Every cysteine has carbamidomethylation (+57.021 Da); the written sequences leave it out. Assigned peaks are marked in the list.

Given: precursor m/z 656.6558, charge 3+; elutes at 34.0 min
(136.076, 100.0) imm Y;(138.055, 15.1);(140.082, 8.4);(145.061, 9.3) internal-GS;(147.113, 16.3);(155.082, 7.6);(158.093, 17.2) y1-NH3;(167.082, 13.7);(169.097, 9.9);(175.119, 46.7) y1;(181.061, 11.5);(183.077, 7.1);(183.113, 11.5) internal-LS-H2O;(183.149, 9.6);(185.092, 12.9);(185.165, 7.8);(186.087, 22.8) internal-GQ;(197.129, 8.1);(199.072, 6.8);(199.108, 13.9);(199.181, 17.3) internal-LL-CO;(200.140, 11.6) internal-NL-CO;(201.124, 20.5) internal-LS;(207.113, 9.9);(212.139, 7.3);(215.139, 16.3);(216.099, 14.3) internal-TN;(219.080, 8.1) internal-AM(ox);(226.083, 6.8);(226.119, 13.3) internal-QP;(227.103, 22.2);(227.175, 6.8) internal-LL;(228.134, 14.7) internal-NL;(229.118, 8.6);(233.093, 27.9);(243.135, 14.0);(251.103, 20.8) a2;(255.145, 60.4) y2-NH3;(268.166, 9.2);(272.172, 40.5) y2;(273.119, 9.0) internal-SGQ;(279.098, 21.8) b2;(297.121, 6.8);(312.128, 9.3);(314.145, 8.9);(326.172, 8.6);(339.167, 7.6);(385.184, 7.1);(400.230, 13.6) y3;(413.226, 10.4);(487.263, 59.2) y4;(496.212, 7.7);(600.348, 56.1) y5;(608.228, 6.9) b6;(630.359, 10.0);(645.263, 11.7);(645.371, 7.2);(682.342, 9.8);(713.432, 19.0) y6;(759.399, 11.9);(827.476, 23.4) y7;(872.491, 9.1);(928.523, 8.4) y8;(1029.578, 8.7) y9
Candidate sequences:
1) YDGSGQIAM(ox)TTNLLSQPR | 99%
Mods: oxidation on M9
Formula: C82H134N24O30S
Precursor error: +1.9 ppm
Intensity explained: 63%
Bond coverage: 11 of 17
Protein: Low-density lipoprotein receptor-related protein 2 (LRP2, P98164)
Taxon: Homo sapiens
Observed mass: 1966.946 Da
Order taken from the database: Y1-D2, G3-Q6, I7-M9

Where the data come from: organism=Homo sapiens. The sample: material: urinary exosomes. The proteins had been digested by trypsin. The technique used to fragment the peptides was HCD.